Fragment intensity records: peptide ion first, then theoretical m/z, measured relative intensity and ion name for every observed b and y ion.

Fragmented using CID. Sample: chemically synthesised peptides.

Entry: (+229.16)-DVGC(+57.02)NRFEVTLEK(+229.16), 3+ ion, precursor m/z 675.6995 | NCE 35
345.197 / 12% (b1), 376.276 / 13% (y1), 444.266 / 4% (b2), 466.234 / 9% (b6^2), 501.287 / 5% (b3), 505.318 / 13% (y2)
539.769 / 3% (b7^2), 604.290 / 21% (b8^2), 618.402 / 11% (y3), 625.869 / 2% (y8^2), 653.824 / 100% (b9^2), 661.318 / 19% (b4)
682.890 / 2% (y9^2), 704.348 / 6% (b10^2), 719.450 / 16% (y4), 760.890 / 7% (b11^2), 762.906 / 2% (y10^2), 775.361 / 3% (b5)
791.416 / 9% (y11^2), 818.518 / 15% (y5), 825.411 / 15% (b12^2), 840.951 / 39% (y12^2), 947.561 / 4% (y6), 1094.630 / 5% (y7)
1207.573 / 1% (b8), 1306.641 / 1% (b9)

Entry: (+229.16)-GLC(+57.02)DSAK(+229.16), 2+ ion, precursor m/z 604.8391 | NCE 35
287.192 / 10% (b1), 376.276 / 26% (y1), 400.276 / 15% (b2), 405.205 / 1% (y5^2), 447.313 / 9% (y2), 534.345 / 100% (y3)
560.306 / 16% (b3), 649.372 / 11% (y4), 675.333 / 98% (b4), 762.365 / 8% (b5), 809.402 / 21% (y5), 833.402 / 11% (b6)
922.487 / 7% (y6)

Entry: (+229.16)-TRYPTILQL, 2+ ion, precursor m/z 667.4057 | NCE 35
260.160 / 1% (y2), 373.245 / 2% (y3), 424.745 / 2% (b5^2), 481.287 / 9% (b6^2), 487.319 / 2% (b2), 502.300 / 6% (y8^2)
537.829 / 18% (b7^2), 601.858 / 100% (b8^2), 650.382 / 4% (b3), 847.492 / 1% (y7), 848.483 / 2% (b5), 961.567 / 9% (b6)
1003.594 / 1% (y8), 1074.651 / 15% (b7)

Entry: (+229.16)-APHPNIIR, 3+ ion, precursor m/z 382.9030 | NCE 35
175.119 / 7% (y1), 268.163 / 15% (b3^2), 288.203 / 7% (y2), 301.207 / 9% (b1), 306.695 / 100% (y5^2), 375.224 / 1% (y6^2)
398.260 / 12% (b2), 401.287 / 14% (y3), 423.751 / 3% (y7^2), 430.253 / 4% (b6^2), 486.795 / 3% (b7^2), 515.330 / 16% (y4)
535.319 / 62% (b3), 612.383 / 22% (y5)

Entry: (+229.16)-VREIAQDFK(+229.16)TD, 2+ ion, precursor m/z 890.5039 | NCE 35
329.239 / 2% (b1), 485.340 / 4% (b2), 521.298 / 2% (b7^2), 592.350 / 5% (y3), 614.382 / 4% (b3), 726.388 / 3% (y10^2)
727.466 / 6% (b4), 739.419 / 92% (y4), 773.461 / 39% (b9^2), 798.503 / 4% (b5), 823.985 / 32% (b10^2), 854.446 / 9% (y5)
926.562 / 6% (b6), 982.504 / 2% (y6), 1041.589 / 100% (b7), 1053.541 / 6% (y7), 1166.625 / 6% (y8), 1188.657 / 4% (b8)
1295.668 / 5% (y9)

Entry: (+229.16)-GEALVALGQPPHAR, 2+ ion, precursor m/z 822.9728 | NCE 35
287.192 / 5% (b1), 383.215 / 2% (y3), 416.234 / 38% (b2), 480.268 / 6% (y4), 487.271 / 44% (b3), 577.320 / 100% (y5)
600.355 / 74% (b4), 699.424 / 80% (b5), 700.398 / 28% (b12^2), 705.379 / 12% (y6), 735.917 / 14% (b13^2), 762.401 / 70% (y7)
770.461 / 70% (b6), 875.485 / 38% (y8), 883.545 / 49% (b7), 940.567 / 24% (b8), 946.522 / 80% (y9), 1045.590 / 50% (y10)
1068.625 / 82% (b9), 1158.674 / 25% (y11), 1165.678 / 3% (b10), 1229.711 / 29% (y12), 1358.754 / 4% (y13), 1399.790 / 4% (b12)
1470.827 / 5% (b13)

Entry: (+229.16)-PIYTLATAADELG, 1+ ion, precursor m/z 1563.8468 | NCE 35
440.307 / 3% (b2), 575.267 / 6% (y6), 603.370 / 17% (b3), 676.315 / 4% (y7), 704.418 / 33% (b4), 817.502 / 47% (b5)
860.436 / 3% (y9), 888.539 / 72% (b6), 961.484 / 5% (y10), 989.587 / 52% (b7), 1060.624 / 26% (b8), 1131.661 / 41% (b9)
1246.688 / 86% (b10), 1375.731 / 100% (b11), 1488.815 / 85% (b12)

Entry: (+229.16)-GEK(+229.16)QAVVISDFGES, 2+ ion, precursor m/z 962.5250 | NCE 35
416.234 / 2% (b2), 439.182 / 2% (y4), 585.866 / 37% (b7^2), 641.241 / 4% (y6), 642.408 / 37% (b8^2), 685.924 / 14% (b9^2)
743.438 / 100% (b10^2), 754.325 / 4% (y7), 773.492 / 2% (b3), 816.972 / 23% (b11^2), 845.482 / 20% (b12^2), 853.394 / 4% (y8)
901.551 / 7% (b4), 910.004 / 86% (b13^2), 972.588 / 5% (b5), 1071.656 / 19% (b6), 1170.725 / 19% (b7), 1283.809 / 16% (b8)
1370.841 / 3% (b9), 1485.868 / 3% (b10), 1508.816 / 3% (y12)